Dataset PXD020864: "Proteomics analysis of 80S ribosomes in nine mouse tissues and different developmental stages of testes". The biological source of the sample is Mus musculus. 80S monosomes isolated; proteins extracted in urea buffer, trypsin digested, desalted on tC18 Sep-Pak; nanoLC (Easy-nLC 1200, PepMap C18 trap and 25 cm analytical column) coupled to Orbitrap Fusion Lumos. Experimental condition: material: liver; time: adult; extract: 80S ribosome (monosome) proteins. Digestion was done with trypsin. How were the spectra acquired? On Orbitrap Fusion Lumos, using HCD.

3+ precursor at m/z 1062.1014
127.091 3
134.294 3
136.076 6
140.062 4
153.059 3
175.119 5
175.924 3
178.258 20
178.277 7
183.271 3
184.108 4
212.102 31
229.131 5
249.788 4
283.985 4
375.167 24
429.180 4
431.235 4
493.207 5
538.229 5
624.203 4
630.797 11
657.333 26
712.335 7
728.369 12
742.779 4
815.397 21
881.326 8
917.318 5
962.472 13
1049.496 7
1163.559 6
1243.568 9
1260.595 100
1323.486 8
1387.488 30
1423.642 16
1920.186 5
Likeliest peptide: DGPMC[Carbamidomethyl]M[Oxidation]HDNQGGAPNYYPNSFSAPEQQR (confidence 45%); else DGPM[Oxidation]C[Carbamidomethyl]MHDNQGGAPNYYPNSFSAPEQQR (confidence 45%)
Localization is not certain.
Neutral mass: 3183.282 Da
Peak assignments (best match): [(175.119, "y1"), (431.235, "y3"), (657.333, "y5"), (728.369, "y6"), (815.397, "y7"), (962.472, "y8"), (1049.496, "y9"), (1163.559, "y10"), (1260.595, "y11"), (630.797, "y11++"), (1423.642, "y12"), (712.335, "y12++"), (1387.488, "b13"), (742.779, "b14++"), (881.326, "b16++"), (1243.568, "y11-NH3"), (1323.486, "b13-CH4SO"), (184.108, "int. PN-CO"), (212.102, "int. PN"), (375.167, "int. PNY"), (538.229, "int. PNYY"), (136.076, "Y immonium")]